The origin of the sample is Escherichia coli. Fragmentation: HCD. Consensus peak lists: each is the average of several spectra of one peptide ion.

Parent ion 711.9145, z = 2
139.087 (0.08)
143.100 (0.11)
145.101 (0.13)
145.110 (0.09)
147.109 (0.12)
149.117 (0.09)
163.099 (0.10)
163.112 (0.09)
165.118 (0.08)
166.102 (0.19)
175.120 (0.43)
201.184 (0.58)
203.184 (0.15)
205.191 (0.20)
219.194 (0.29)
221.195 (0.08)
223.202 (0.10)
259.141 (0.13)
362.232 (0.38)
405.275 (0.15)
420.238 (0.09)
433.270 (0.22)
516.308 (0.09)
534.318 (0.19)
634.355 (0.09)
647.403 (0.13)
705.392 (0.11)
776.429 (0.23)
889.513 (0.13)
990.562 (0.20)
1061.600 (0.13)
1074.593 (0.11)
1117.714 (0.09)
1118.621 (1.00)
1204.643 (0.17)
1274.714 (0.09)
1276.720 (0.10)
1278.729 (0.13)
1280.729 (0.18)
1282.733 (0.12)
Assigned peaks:
y1 +R 175.120
y6 634.355
y7 +A 705.392
y8 +A 776.429
y9 +I 889.513
y10 +T 990.562
y11 +A 1061.600
b1 +[+304.2054]-G 362.232
b2 +A 433.270
b3 +T 534.318
b4 +I 647.403
y2-NH3 259.141
b3-H2O 516.308
a2 405.275
Top hit: [+304.2054]-GATIAAGTTVTR (secure)
Theoretical neutral mass: 1421.8145 Da | Matched intensity: 37% | Protein's organism: Escherichia coli